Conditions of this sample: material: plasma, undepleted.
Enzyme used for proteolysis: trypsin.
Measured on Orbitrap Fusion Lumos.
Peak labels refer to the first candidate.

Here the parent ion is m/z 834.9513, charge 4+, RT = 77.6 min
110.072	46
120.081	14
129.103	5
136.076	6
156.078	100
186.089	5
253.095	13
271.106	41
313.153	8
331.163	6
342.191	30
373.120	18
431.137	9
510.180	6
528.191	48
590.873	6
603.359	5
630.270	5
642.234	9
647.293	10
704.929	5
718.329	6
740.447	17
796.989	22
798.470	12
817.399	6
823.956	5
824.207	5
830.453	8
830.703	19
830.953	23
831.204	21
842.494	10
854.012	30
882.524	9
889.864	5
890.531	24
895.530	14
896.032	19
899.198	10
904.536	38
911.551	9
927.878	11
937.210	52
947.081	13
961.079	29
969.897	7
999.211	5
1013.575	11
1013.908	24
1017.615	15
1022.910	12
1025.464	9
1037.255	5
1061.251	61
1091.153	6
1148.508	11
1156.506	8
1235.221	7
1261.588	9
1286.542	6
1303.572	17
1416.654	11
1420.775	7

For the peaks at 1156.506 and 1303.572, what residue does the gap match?
Observed 147.066, residue mass 147.068, matched to phenylalanine (F).

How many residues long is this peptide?
Number of residues: 29.

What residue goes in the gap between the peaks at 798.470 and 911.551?
The observed gap, 113.081, agrees with the residue mass of leucine or isoleucine (L/I), 113.084.

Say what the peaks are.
{"y1 +H": 156.078, "y2 +D": 271.106, "y3 +C[Carbamidomethyl]": 431.137, "y4 +P": 528.191, "y5 +N": 642.234, "y9": 1025.464, "y10 +M": 1156.506, "y11 +F": 1303.572, "y12 +I": 1416.654, "y26 3+": 999.211, "b2 +AN": 186.089, "b3 +R": 342.191, "b7": 798.470, "b8 +L": 911.551, "b10 2+ +IR": 590.873, "b12 2+ +EV": 704.929, "b13 2+ +A": 740.447, "b14 2+ +L": 796.989, "b15 2+ +N": 854.012, "b16 2+ +T": 904.536, "b16 3+": 603.359, "b17 2+ +I": 961.079, "b18 2+ +I": 1017.615, "b19 2+ +F": 1091.153, "b22 3+ +MGR": 842.494, "b24 3+ +VA": 899.198, "b25 3+ +N": 937.210, "b27 3+ +PC[Carbamidomethyl]": 1022.910, "b28 3+ +D": 1061.251, "y2-H2O": 253.095, "y4-H2O": 510.180, "y11-NH3": 1286.542, "b16-H2O 2+": 895.530, "prec-H2O 4+": 830.453, "prec-NH3 4+": 830.703, "internal PC[Carbamidomethyl]D": 373.120, "immonium H": 110.072, "immonium F": 120.081, "prec-NH3 4+ 13C": 830.953, "prec-NH3 4+ 13C2": 831.204, "b16-H2O 2+ 13C": 896.032}

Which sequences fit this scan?
ANRPFLVLIREVALNTIIFMGRVANPC[Carbamidomethyl]DH - almost certain

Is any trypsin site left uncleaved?
The chain stayed uncut after R10 and R22, which makes 2.

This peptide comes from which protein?
Antithrombin-III (SERPINC1, A0A6J2EUB4), residues 437 to 465.